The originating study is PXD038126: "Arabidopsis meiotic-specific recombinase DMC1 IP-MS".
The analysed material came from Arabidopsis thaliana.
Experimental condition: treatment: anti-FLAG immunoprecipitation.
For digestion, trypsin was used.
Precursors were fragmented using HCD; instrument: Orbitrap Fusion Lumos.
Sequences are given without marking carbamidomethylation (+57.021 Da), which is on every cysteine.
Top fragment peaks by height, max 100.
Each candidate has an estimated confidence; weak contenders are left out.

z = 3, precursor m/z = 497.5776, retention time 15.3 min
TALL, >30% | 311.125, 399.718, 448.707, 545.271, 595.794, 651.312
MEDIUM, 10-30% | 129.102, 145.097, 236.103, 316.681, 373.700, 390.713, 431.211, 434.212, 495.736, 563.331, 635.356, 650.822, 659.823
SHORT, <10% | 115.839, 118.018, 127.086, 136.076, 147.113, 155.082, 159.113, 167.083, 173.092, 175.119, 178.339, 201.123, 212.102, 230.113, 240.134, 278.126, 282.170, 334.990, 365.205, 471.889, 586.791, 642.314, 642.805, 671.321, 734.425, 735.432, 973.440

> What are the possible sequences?
ATQTVEDSSRSGPR
Certainty: very strong, 99%

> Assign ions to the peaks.
145.097: a2
155.082: b2-H2O
173.092: b2
175.119: y1
373.700: y7++
431.211: y8++
495.736: y9++
545.271: y10++
586.791: y11-H2O++
595.794: y11++
650.822: y12-H2O++
651.312: y12-NH3++
659.823: y12++
973.440: y9-NH3

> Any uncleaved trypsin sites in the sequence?
Missed cleavage count: 1; located after R10.